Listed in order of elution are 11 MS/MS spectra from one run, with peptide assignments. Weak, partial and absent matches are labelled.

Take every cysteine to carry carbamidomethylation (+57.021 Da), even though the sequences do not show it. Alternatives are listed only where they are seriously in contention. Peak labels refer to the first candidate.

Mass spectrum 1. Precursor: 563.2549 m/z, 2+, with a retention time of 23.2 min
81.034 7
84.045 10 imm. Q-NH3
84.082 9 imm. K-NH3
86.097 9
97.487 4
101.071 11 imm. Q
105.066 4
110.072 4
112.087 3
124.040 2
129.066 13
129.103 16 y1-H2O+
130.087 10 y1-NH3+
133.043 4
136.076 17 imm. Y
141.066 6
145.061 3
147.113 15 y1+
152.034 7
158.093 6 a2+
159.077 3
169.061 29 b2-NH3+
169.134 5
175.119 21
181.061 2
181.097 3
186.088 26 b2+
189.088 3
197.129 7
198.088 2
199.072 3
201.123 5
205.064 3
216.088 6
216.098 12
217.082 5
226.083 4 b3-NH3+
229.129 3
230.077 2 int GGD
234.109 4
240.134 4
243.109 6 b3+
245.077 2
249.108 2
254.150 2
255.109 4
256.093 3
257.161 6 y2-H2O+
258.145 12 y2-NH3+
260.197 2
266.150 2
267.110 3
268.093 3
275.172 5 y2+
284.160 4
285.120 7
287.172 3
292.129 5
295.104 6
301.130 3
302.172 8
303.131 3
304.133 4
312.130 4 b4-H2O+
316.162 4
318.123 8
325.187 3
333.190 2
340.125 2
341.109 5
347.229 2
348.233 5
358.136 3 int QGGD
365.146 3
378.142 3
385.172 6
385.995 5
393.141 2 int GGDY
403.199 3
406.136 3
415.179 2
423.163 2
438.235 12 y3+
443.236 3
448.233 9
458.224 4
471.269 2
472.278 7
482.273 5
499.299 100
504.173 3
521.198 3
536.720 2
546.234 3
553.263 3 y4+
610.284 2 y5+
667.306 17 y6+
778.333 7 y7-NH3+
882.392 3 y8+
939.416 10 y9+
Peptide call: GQGSQGGDYQK selected as M+1
Reliability: 99%
Modified residues: none; Calculated monoisotopic mass: 1123.4894 Da; Share of listed intensity explained: 37%; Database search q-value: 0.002

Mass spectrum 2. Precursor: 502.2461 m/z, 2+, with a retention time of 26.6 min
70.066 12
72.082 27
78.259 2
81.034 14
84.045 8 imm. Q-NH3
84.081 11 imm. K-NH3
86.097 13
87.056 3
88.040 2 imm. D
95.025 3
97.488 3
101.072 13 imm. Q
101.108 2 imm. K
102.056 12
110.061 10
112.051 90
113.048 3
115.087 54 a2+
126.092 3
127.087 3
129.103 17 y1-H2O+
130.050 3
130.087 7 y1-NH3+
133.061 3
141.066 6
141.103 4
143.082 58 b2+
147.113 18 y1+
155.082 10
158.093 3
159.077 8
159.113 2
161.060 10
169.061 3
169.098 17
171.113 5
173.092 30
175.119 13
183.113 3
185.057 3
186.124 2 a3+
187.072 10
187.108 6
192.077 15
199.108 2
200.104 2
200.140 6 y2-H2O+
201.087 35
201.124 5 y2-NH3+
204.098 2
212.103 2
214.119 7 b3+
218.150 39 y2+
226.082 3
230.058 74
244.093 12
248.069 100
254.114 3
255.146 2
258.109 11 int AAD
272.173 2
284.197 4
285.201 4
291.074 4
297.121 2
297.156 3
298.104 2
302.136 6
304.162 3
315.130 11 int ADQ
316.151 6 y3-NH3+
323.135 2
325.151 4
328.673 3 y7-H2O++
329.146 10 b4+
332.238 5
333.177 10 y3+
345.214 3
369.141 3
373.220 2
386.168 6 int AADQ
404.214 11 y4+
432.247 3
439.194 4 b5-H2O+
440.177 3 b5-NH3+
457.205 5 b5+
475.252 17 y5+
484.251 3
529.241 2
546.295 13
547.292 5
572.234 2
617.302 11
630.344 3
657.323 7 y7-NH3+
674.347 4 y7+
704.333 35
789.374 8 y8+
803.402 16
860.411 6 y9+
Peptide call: AAADQAAADAK selected as M+1
Reliability: 90%
Modified residues: none; Calculated monoisotopic mass: 1001.4778 Da; Share of listed intensity explained: 34%; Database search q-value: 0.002

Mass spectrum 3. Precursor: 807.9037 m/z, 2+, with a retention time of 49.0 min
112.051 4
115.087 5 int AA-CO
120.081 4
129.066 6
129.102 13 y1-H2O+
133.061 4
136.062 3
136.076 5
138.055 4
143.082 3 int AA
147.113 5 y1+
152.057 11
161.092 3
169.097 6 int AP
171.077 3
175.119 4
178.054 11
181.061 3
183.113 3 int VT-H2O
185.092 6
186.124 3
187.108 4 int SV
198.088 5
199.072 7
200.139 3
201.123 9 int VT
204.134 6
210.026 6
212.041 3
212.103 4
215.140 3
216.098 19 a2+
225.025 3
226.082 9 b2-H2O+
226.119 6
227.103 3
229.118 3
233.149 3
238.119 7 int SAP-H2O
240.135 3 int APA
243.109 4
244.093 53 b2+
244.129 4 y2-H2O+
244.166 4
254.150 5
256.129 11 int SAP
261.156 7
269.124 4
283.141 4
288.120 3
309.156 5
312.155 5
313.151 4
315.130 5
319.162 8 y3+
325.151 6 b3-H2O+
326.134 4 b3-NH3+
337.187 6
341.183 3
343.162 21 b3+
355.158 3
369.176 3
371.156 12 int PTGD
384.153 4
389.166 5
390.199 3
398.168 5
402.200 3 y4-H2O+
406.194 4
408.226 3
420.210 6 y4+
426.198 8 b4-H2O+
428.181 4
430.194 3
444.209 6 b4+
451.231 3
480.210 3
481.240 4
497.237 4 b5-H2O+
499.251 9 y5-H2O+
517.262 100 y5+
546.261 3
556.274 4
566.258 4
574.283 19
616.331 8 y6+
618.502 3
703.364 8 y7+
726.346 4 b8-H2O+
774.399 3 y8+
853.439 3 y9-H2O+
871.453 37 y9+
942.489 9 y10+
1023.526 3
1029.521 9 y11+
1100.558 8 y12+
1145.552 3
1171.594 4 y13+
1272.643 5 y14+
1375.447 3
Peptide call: N(deam)QVTAASAPASVPTGDK
Reliability: 85%
Not ruled out: NQ(deam)VTAASAPASVPTGDK, 10%
Localization is not certain.
Modified residues: deamidation on N1; Calculated monoisotopic mass: 1613.7897 Da; Share of listed intensity explained: 62%; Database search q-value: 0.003

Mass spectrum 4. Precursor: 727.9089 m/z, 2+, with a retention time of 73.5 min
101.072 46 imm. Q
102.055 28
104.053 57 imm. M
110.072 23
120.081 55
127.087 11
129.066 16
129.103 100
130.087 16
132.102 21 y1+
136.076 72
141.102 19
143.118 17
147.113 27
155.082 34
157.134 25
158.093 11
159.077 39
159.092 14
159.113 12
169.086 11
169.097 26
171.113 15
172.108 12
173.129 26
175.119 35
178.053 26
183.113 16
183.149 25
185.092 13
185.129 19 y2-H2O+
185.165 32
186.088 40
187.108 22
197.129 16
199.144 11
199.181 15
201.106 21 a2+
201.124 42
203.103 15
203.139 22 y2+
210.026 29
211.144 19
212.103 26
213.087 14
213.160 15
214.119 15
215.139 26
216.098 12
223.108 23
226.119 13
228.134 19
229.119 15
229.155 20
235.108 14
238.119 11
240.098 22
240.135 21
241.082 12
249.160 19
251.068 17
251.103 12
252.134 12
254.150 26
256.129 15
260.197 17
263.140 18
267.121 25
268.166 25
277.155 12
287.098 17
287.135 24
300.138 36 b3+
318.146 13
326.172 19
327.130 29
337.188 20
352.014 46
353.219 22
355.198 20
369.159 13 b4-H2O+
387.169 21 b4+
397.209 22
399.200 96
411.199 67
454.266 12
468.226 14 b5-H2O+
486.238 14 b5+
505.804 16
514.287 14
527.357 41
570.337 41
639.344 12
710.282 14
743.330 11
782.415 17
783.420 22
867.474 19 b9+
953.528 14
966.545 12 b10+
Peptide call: MPASVKPGVVTGQAL
Reliability: 80%
Not ruled out: something else, 20%

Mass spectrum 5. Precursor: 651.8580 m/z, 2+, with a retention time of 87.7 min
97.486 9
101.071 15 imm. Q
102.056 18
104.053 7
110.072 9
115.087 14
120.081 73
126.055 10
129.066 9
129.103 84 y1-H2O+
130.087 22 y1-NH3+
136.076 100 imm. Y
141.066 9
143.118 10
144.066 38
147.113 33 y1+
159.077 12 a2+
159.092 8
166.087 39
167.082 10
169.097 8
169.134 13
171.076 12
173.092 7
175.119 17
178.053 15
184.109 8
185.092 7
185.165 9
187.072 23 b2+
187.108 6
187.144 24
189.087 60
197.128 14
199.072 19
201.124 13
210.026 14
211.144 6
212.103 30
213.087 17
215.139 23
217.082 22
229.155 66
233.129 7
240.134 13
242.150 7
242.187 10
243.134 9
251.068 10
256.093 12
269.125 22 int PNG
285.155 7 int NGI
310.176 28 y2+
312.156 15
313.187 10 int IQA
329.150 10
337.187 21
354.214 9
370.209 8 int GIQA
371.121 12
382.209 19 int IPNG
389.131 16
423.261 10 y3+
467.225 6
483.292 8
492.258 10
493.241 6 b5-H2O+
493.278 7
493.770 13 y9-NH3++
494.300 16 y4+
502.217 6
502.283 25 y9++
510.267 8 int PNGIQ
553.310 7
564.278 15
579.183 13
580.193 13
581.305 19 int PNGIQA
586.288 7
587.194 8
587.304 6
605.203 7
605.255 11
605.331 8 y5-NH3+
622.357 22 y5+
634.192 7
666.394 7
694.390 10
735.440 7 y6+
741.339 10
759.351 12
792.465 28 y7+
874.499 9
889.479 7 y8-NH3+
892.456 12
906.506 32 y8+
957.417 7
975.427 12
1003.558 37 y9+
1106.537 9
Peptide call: ADIPNGIQALYK
Reliability: 99%
Modified residues: none; Calculated monoisotopic mass: 1301.6980 Da; Share of listed intensity explained: 37%; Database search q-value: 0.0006; Specificity: one end was not made by the enzyme

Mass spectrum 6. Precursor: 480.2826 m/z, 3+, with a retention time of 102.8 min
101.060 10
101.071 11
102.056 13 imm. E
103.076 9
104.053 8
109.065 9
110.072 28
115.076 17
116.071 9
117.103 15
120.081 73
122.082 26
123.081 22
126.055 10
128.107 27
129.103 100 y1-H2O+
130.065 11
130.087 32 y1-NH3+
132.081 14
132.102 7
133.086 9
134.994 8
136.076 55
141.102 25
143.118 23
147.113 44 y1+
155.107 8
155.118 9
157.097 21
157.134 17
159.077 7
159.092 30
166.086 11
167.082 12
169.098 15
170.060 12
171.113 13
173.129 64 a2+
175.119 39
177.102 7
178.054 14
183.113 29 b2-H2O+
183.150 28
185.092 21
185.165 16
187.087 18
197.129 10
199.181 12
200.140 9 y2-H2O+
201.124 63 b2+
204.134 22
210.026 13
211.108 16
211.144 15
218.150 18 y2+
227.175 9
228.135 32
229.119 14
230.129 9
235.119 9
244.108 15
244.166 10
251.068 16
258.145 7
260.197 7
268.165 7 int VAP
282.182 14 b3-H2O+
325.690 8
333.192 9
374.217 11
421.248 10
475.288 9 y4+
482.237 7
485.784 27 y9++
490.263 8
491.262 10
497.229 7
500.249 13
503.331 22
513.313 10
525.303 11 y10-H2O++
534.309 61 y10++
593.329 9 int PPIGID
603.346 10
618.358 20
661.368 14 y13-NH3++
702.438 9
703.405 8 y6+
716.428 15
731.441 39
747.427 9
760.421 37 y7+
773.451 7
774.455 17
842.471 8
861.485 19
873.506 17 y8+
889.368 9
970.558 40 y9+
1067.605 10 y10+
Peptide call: VTVAPPIGIDKEAK selected as M+1
Reliability: 99%
Modified residues: none; Calculated monoisotopic mass: 1436.8239 Da; Share of listed intensity explained: 34%; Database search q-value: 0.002

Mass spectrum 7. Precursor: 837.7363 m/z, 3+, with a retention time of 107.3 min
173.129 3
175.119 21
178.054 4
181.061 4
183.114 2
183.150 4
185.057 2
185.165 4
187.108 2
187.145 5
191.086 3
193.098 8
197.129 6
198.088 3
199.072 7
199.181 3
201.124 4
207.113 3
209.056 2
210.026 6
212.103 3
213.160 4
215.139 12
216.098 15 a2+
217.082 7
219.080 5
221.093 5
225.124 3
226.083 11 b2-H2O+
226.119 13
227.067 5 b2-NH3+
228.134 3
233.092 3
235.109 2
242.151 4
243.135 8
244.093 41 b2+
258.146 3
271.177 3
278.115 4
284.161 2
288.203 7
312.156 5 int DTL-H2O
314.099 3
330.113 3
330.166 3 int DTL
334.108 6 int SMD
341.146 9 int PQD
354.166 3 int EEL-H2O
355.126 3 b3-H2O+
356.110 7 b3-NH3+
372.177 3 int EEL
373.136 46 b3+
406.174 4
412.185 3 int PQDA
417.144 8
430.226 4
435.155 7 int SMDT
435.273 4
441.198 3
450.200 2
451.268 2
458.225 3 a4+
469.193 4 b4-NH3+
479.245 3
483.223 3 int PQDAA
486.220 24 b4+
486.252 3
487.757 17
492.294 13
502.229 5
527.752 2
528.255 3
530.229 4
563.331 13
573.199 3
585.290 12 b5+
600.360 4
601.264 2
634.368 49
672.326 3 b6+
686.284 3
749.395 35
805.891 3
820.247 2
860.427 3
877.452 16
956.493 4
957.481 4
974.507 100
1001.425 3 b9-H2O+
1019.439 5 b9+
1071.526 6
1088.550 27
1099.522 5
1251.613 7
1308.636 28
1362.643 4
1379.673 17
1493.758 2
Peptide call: NEELVSMDTLVGYNPQDAAGFIK
Reliability: 55%
Not ruled out: something else, 45%

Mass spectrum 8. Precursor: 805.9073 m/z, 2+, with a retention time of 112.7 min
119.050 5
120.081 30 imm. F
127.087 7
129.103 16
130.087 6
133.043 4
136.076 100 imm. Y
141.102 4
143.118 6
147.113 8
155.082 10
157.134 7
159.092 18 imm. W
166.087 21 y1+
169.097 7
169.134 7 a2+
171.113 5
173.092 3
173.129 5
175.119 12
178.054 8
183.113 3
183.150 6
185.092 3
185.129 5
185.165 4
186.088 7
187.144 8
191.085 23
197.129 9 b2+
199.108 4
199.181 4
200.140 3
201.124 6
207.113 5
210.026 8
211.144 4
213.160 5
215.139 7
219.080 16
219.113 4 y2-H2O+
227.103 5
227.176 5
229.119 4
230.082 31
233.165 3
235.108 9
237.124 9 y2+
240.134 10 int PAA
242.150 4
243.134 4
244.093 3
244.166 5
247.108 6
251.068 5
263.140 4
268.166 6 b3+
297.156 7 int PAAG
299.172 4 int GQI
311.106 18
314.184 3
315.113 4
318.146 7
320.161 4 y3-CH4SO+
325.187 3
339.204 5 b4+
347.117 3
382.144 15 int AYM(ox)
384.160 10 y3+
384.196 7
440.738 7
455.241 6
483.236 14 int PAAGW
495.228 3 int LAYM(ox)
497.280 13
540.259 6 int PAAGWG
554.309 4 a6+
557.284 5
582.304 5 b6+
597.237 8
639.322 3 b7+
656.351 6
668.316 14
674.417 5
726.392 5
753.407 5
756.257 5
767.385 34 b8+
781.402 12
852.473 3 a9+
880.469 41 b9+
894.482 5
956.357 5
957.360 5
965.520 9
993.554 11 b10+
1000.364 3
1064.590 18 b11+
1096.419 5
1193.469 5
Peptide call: VPAAGWGQILAYM(ox)AF
Reliability: 99%
Modified residues: oxidation on M13; Calculated monoisotopic mass: 1609.7963 Da; Share of listed intensity explained: 45%; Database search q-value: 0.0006; Specificity: one end was not made by the enzyme

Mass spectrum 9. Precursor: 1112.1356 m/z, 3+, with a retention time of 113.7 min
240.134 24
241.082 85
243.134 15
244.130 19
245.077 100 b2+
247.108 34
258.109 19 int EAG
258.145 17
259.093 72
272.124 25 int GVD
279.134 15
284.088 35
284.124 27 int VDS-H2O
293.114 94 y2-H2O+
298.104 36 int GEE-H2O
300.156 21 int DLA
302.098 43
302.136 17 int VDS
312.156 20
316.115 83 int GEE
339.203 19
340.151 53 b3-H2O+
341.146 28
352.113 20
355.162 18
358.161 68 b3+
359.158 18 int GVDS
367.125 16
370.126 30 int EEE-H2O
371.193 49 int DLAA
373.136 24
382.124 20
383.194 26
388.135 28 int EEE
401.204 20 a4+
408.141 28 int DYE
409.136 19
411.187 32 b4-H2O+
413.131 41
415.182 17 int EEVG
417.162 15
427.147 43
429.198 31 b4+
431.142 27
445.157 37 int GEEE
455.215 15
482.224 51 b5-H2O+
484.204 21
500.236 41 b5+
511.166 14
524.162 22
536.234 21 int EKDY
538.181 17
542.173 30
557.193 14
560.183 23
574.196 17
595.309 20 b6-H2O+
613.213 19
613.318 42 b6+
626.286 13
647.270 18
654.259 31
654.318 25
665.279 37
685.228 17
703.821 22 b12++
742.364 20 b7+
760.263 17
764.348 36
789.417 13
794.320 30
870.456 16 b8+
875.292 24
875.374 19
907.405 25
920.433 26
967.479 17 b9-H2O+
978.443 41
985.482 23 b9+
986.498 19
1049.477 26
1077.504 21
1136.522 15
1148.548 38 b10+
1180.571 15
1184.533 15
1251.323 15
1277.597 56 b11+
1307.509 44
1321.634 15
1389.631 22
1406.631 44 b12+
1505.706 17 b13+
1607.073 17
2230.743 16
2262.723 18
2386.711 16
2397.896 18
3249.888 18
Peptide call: EDLAALEKDYEEVGVDSAEAGEEEDEAEEY selected as M+1
Reliability: 90%
Modified residues: none; Calculated monoisotopic mass: 3332.3740 Da; Share of listed intensity explained: 45%; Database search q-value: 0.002

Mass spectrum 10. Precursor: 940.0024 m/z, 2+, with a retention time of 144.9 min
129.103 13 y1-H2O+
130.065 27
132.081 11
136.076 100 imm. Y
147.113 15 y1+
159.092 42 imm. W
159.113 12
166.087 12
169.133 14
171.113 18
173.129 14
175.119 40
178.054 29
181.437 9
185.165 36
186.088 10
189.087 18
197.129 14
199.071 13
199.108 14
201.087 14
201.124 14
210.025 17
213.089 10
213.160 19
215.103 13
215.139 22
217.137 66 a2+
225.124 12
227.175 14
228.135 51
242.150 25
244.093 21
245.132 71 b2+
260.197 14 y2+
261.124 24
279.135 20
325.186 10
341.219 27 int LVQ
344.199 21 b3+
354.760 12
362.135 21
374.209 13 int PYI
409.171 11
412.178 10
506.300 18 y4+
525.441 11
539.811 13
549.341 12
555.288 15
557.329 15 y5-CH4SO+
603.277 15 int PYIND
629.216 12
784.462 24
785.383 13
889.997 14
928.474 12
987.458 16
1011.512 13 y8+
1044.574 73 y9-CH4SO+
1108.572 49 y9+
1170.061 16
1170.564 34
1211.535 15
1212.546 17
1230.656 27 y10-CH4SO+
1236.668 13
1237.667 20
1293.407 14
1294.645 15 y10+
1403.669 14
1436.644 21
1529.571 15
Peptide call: MLVQLWPYINDM(ox)VIK
Reliability: 99%
Modified residues: oxidation on M12; Calculated monoisotopic mass: 1877.9783 Da; Share of listed intensity explained: 39%; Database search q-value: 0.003

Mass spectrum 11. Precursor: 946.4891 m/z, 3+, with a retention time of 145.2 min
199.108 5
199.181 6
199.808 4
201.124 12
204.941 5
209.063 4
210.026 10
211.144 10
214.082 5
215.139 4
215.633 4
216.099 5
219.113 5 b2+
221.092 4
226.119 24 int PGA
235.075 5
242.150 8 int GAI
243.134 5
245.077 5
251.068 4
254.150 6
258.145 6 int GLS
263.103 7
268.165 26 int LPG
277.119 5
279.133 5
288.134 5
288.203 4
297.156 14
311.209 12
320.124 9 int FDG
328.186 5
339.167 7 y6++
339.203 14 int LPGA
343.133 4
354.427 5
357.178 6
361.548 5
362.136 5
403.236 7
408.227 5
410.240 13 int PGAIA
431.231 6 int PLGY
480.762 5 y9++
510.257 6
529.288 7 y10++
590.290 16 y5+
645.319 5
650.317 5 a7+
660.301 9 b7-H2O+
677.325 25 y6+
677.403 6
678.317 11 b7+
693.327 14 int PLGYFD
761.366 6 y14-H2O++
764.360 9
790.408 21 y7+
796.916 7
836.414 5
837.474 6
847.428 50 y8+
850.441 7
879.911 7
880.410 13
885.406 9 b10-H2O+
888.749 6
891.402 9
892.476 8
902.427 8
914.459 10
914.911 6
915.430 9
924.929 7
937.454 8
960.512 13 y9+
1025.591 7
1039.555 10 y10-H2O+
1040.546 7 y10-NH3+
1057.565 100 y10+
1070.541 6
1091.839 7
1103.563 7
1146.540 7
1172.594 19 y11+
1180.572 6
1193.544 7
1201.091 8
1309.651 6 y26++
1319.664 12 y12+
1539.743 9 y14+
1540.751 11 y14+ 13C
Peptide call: AFDGSSLPGAIAPLGYFDPLGLSGTQER selected as M+1
Reliability: 90%
Modified residues: none; Calculated monoisotopic mass: 2835.4079 Da; Share of listed intensity explained: 55%; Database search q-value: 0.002

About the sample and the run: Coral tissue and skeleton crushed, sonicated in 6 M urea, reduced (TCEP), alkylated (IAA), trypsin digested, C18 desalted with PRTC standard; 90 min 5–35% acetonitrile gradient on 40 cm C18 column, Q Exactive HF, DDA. Conditions of this sample: organism: Montipora capitata; material: coral tissue and skeletal matrix. Protease used: trypsin. MS/MS fragmentation: HCD.